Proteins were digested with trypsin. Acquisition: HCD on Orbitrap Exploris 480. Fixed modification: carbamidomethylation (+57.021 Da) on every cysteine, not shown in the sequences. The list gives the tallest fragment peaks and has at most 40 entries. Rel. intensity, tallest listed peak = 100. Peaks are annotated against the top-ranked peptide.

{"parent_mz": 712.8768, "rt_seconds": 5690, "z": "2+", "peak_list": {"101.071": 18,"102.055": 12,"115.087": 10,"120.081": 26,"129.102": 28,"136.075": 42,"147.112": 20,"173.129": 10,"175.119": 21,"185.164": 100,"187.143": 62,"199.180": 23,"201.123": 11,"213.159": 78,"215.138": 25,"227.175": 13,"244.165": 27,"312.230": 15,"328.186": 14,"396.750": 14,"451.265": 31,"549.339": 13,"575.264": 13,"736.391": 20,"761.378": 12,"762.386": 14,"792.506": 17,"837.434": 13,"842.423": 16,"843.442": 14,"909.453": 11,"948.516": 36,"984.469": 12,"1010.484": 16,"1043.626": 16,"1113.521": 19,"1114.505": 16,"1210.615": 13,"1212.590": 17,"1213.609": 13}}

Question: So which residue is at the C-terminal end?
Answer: Lysine (K).

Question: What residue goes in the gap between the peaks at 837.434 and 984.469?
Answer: Gap of 147.035 observed, consistent with residue mass 147.035 for methionine (M) with oxidation.

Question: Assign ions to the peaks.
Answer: 185.164 a2; 213.159 b2; 136.075 immonium Y; 129.102 y1-H2O; 736.391 y6; 147.112 y1; 1113.521 y9; 1212.590 y10; 312.230 b3; 837.434 y7; 984.469 y8; 102.055 immonium E

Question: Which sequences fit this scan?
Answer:
#1 VLVEM[+15.9949]TPYDLTK, probability 0.90

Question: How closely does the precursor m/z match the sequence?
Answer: theoretical_mz=712.8707; error=+8.5 ppm.

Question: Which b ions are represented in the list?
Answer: b2 and b3.

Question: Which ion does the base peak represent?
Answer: The peak at m/z 185.164 comes from a2, that is, the first 2 residues (VL), charge 1+, minus CO.